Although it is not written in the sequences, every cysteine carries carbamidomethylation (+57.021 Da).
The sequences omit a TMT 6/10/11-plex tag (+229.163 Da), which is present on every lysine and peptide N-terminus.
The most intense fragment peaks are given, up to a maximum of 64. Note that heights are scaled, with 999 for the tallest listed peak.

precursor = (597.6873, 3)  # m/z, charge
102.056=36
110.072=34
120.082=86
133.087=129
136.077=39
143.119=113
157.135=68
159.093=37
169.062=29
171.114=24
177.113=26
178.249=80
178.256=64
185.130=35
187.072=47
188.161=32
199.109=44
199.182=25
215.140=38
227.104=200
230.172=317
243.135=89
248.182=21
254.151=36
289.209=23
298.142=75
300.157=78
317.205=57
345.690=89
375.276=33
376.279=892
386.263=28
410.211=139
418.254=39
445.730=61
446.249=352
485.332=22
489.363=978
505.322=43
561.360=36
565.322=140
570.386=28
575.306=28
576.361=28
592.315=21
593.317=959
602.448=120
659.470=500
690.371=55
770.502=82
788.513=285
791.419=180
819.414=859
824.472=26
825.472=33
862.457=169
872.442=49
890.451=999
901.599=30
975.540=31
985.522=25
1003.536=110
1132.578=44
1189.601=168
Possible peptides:
1. SEFPQ[+0.9840]AIEGILK (confidence 0.99)
Modifications: deamidation on Q5; Error: +9.4 ppm; Share of listed intensity explained: 88%; Source protein: D-lactate dehydrogenase (Cytochrome) (Dhaf_4382, B8FVI5); Residues: 346-357; Species: Desulfitobacterium hafniense; Observed mass: 1790.040 Da; Order taken from the database: none
Identified fragments:
890.451	b6
489.363	y2
593.317	b3
376.279	y1
819.414	b5
659.470	y4
446.249	b2
230.172	cleaved tag
788.513	y5
227.104	int(PQ[+0.9840])
791.419	a5
862.457	a6
1189.601	b9
565.322	a3
602.448	y3
143.119	int(GI-28)
1003.536	b7
243.135	int(IE)
120.082	immonium F
770.502	y5-18
300.157	int(IEG)
298.142	int(PQ[+0.9840]A)
157.135	int(AI-28)
317.205	b1
690.371	b4
872.442	b6-18
187.072	int(EG)
1132.578	b8
199.109	int(PQ[+0.9840]-28)
418.254	a2
215.140	int(IE-28)
102.056	immonium E
185.130	int(AI)
975.540	a7
901.599	y6
169.062	int(EG-18)
575.306	b3-18
985.522	b7-18
171.114	int(GI)
289.209	a1

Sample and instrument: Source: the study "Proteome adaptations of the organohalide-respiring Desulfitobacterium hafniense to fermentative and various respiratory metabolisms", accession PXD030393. The sample was prepared from Desulfitobacterium hafniense DCB-2. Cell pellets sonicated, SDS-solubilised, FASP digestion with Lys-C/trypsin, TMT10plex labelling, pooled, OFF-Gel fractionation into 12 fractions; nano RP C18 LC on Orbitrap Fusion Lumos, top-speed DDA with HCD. Sample details: strain: DCB-2; material: cells; extract: OFF-Gel peptide fraction; fraction: 01. Protease: trypsin. MS instrument: Orbitrap Fusion Lumos | fragmentation: HCD.